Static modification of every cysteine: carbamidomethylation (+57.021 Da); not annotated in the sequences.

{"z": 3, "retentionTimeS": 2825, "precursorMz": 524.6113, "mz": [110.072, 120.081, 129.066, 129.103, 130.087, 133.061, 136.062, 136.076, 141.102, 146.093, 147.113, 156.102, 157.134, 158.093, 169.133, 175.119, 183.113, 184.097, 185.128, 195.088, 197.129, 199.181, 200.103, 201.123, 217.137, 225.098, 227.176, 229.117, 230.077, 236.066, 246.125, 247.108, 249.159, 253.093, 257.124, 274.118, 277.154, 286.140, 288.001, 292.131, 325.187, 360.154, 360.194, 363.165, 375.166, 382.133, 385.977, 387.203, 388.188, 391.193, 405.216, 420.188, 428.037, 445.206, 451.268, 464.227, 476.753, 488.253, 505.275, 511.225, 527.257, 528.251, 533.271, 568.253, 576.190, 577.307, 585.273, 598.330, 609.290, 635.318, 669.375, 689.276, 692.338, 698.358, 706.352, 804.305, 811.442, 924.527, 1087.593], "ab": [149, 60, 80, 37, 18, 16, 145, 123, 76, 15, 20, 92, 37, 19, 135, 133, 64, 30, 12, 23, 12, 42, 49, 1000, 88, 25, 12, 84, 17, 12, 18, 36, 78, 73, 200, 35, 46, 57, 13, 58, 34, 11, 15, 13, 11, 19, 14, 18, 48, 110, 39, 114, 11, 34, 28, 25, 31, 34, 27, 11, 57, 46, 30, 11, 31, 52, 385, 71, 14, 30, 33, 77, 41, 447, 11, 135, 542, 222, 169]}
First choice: DIGAQYIIIGHSER [0.99]
Formula: C69H110N20O22; Calculated monoisotopic mass: 1570.8104 Da; Precursor error: +1.1 ppm; Explained intensity: 68%; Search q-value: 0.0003; Neutral mass: 1570.812 Da
Assignments: 110.072 = H immonium, 129.066 = internal GA, 136.076 = Y immonium, 158.093 = y1-17, 175.119 = y1, 195.088 = internal GH, 199.181 = internal II-28, 200.103 = internal AQ, 201.123 = a2, 225.098 = internal HS, 227.176 = internal II, 229.117 = b2, 249.159 = internal YI-28, 257.124 = internal GAQ, 277.154 = internal YI, 286.140 = b3, 292.131 = internal QY, 363.165 = internal AQY, 391.193 = y3, 405.216 = internal QYI, 420.188 = internal GAQY, 511.225 = y4-17, 528.251 = y4, 568.253 = y5-17, 585.273 = y5, 698.358 = y6, 811.442 = y7, 924.527 = y8, 1087.593 = y9

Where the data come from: Proteins were subjected to digestion with trypsin.